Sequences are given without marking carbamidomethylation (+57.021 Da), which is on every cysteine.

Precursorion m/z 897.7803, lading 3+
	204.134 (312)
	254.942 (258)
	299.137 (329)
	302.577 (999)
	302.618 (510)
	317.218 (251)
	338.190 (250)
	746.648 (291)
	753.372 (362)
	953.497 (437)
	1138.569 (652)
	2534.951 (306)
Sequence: GATSVGNGVNPDRVDEAVSLASDYLGK, low, 60%
Observed mass: 2690.319 Da
Fragment ions: {"204.134": "y2 +GK", "317.218": "y3 +L", "753.372": "y7", "953.497": "y9 +SL", "1138.569": "y22^2+", "299.137": "b4-H2O"}

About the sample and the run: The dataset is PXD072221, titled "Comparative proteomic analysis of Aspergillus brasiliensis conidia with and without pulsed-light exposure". The sample comes from Aspergillus brasiliensis CBS 101740. The sample: strain: CBS 101740; material: conidia; treatment: untreated control; dose: 0 J/cm2. The peptides result from digestion with trypsin. Source instrument: Q Exactive HF.